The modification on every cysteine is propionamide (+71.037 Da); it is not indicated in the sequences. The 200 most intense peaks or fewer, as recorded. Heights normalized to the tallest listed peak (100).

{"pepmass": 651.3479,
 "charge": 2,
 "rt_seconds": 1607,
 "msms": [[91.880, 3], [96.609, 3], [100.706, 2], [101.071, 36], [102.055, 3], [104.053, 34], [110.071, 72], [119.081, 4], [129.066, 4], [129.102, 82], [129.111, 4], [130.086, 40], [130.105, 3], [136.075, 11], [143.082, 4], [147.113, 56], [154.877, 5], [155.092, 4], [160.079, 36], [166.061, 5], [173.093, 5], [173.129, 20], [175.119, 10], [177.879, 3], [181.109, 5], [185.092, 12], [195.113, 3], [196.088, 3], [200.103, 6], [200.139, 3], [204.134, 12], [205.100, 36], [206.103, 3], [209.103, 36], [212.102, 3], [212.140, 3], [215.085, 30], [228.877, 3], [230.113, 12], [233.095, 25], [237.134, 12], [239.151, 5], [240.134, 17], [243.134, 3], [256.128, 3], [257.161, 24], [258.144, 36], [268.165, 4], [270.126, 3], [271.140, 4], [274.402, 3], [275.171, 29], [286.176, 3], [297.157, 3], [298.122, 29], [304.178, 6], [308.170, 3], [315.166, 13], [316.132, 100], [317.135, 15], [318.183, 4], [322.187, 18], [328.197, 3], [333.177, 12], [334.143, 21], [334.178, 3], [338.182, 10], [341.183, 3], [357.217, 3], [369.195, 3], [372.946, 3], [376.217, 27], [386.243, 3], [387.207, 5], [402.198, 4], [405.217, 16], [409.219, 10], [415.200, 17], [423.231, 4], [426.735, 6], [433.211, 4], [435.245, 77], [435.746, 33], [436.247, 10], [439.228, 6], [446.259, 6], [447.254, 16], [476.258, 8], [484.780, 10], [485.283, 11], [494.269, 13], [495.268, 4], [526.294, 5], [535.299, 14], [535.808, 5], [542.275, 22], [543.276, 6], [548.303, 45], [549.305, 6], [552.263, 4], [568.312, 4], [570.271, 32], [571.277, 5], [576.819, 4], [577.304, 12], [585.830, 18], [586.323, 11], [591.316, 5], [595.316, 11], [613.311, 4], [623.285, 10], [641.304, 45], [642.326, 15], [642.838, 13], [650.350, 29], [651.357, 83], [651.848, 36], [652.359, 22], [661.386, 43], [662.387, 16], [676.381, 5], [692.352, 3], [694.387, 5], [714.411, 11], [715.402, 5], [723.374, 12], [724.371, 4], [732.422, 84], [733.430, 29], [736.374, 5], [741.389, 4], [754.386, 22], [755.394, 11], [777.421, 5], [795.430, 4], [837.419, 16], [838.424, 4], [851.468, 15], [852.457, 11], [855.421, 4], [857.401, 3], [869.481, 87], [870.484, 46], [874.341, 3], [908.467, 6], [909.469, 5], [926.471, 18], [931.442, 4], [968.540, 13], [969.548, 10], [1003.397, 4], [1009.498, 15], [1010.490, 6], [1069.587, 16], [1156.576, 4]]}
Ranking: {"MTTVHAITATQK": "99%"}
PTMs: none
Share of listed intensity explained: 74%
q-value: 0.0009
Protein: Glyceraldehyde-3-phosphate dehydrogenase (GAPDH, P04406)
Taxon: Homo sapiens
Order not fixed by the main ion series: none
Annotation: b3-H2O at 316.132 | y8 at 869.481 | y7 at 732.422 | y1-H2O at 129.102 | y8^2+ at 435.245 | immonium H at 110.071 | y1 at 147.113 | y8 iso1 at 870.484 | y5 at 548.303 | b6 at 641.304 | y6 at 661.386 | y1-NH3 at 130.086 | int HA at 209.103 | a2 at 205.100 | y2-NH3 at 258.144 | immonium Q at 101.071 | immonium M at 104.053 | y8^2+ iso1 at 435.746 | b5 at 570.271 | b2-H2O at 215.085 | y2 at 275.171 | y7 iso1 at 733.430 | y3 at 376.217 | b2 at 233.095 | y2-H2O at 257.161 | b7 at 754.386 | a5 at 542.275 | b3 at 334.143 | y11^2+ at 585.830 | b9 at 926.471 | y6-H2O^2+ at 322.187 | b4-H2O at 415.200 | y4 at 447.254 | a4 at 405.217 | b8-H2O at 837.419 | y6 iso1 at 662.387 | y10 at 1069.587 | y8-H2O at 851.468 | b3-H2O iso1 at 317.135 | b10-H2O at 1009.498 | y10^2+ at 535.299 | precursor-NH3^2+ at 642.838 | y9 at 968.540 | int TQ at 230.113 | y11-NH3^2+ at 577.304 | int VH at 237.134 | y8-NH3 at 852.457 | y7-H2O at 714.411 | b7 iso1 at 755.394 | y9^2+ iso1 at 485.283 | y9^2+ at 484.780 | y8^2+ iso2 at 436.247 | int TVH at 338.182 | int TVHA at 409.219 | y9 iso1 at 969.548 | y9-NH3^2+ at 476.258 | a5 iso1 at 543.276 | y5 iso1 at 549.305 | y8-NH3^2+ at 426.735 | int TTVH at 439.228 | b9-H2O at 908.467 | y7-NH3 at 715.402 | int HA-CO at 181.109 | int TA at 173.093 | b7-H2O at 736.374 | b5 iso1 at 571.277 | y10-H2O^2+ at 526.294 | b9-H2O iso1 at 909.469 | int AIT-H2O at 268.165 | a6 at 613.311 | b5-H2O at 552.263 | b4 at 433.211 | b8-H2O iso1 at 838.424 | int TATQ at 402.198 | int HAIT at 423.231 | y11-H2O^2+ at 576.819 | y1-H2O iso1 at 130.105 | int VHA at 308.170 | int TQ-H2O at 212.102 | int AIT at 286.176 | a2 iso1 at 206.103

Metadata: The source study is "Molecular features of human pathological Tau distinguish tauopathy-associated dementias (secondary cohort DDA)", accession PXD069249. Material from Homo sapiens was analysed. Conditions of this sample: material: brain tissue, Brodmann area 39; extract: sarkosyl-insoluble fraction; clinical group: corticobasal degeneration. The enzyme used for digestion was trypsin. The mass spectrometer used was Q Exactive HF, with HCD as the fragmentation method.